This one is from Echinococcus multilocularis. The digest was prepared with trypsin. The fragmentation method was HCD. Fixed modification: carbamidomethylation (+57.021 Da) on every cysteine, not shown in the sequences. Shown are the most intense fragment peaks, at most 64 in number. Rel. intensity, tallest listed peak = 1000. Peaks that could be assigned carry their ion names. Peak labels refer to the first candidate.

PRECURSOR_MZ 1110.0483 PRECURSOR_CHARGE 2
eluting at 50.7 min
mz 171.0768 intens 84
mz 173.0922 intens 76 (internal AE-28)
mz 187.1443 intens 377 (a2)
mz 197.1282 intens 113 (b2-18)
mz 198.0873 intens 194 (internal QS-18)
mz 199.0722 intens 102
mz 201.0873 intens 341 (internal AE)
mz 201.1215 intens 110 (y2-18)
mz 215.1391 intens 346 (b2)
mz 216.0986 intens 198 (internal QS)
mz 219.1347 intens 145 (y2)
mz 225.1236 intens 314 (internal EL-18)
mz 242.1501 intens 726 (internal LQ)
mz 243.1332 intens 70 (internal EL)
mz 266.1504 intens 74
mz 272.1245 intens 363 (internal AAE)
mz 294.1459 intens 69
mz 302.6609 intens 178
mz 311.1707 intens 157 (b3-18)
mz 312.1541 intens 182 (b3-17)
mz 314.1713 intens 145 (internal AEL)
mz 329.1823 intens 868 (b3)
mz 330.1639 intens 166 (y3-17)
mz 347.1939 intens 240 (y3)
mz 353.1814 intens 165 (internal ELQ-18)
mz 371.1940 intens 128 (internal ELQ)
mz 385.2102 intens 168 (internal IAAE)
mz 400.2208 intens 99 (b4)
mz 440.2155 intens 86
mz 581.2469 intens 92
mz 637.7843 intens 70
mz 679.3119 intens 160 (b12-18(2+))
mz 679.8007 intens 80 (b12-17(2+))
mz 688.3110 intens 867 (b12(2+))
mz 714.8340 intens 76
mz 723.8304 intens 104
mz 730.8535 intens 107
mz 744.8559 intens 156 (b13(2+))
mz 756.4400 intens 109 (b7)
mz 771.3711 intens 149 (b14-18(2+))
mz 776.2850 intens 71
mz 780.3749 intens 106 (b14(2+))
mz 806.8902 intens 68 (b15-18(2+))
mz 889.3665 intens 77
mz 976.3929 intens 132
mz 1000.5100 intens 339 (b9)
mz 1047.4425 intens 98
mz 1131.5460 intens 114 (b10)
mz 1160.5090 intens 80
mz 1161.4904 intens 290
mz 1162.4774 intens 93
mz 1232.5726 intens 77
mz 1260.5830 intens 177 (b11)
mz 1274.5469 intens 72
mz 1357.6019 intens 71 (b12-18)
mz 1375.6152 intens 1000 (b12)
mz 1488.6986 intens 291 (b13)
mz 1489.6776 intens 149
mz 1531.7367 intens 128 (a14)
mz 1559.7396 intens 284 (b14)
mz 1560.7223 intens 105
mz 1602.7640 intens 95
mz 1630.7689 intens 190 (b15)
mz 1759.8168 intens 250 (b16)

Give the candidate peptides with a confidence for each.
* TLNASLREDMEDIAAELQSI: 0.99